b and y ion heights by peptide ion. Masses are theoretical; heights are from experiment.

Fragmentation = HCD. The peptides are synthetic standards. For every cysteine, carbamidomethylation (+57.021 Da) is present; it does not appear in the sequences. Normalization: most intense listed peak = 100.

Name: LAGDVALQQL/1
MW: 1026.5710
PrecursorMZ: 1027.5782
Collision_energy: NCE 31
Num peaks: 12
132.102 5 y1
185.128 14 b2
242.150 46 b3
260.160 34 y2
357.177 43 b4
388.219 13 y3
456.245 46 b5
501.303 10 y4
527.282 100 b6
640.366 37 b7
768.425 17 b8
896.484 11 b9

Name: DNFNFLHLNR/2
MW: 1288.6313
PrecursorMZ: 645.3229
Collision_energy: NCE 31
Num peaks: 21
175.119 14 y1
230.077 70 b2
289.162 27 y2
326.698 3 y5(2+)
377.146 15 b3
400.232 7 y6(2+)
402.246 42 y3
457.254 12 y7(2+)
491.188 13 b4
530.788 23 y8(2+)
539.305 100 y4
587.809 11 y9(2+)
638.257 18 b5
652.389 69 y5
751.341 3 b6
799.457 50 y6
888.400 6 b7
913.500 54 y7
1001.484 3 b8
1060.569 16 y8
1115.527 2 b9

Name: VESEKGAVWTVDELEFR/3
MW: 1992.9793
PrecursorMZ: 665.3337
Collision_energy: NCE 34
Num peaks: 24
175.119 17 y1
229.118 21 b2
316.150 5 b3
322.187 36 y2
445.193 4 b4
451.230 16 y3
493.751 3 b9(2+)
564.314 29 y4
573.288 6 b5
630.309 4 b6
693.357 43 y5
701.346 16 b7
775.404 3 y13(2+)
800.415 26 b8
808.384 100 y6
883.441 5 y15(2+)
907.452 41 y7
986.494 7 b9
1008.500 31 y8
1087.542 4 b10
1194.579 10 y9
1293.647 4 y10
1364.684 2 y11
1421.706 4 y12

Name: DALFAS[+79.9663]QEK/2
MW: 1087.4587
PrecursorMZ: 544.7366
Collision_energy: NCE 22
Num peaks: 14
147.113 5 y1
187.071 37 b2
276.155 2 y2
300.155 55 b3
395.163 7 y6(2+)
404.214 2 y3
447.224 13 b4
451.705 55 y7(2+)
487.223 4 y8(2+)
518.261 4 b5
571.212 14 y4
642.249 32 y5
789.318 100 y6
902.402 26 y7

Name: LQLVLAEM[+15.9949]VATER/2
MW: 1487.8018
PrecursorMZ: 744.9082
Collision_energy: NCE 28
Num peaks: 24
175.119 6 y1
242.150 100 b2
304.162 4 y2
355.234 70 b3
405.209 15 y3
454.302 24 b4
476.246 12 y4
518.261 5 y9(2+)
567.386 6 b5
567.795 2 y10(2+)
575.315 8 y5
624.337 3 y11(2+)
638.424 3 b6
688.366 1 y12(2+)
722.350 11 y6
767.466 2 b7
851.393 27 y7
914.502 2 b8
922.430 65 y8
1013.570 2 b9
1035.514 81 y9
1084.607 2 b10
1134.582 41 y10
1247.666 47 y11

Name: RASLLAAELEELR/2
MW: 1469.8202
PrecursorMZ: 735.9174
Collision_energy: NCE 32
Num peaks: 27
175.119 43 y1
228.146 2 b2
288.203 100 y2
315.178 2 b3
342.214 2 b7(2+)
406.735 8 b8(2+)
417.246 24 y3
463.277 6 b9(2+)
527.798 4 b10(2+)
541.346 6 b5
546.288 3 y4
592.320 2 b11(2+)
612.383 9 b6
659.372 28 y5
683.420 10 b7
788.415 2 y6
812.462 49 b8
859.452 11 y7
925.547 14 b9
930.489 19 y8
1043.573 10 y9
1054.589 34 b10
1156.657 12 y10
1183.632 81 b11
1243.689 13 y11
1296.716 18 b12
1314.726 22 y12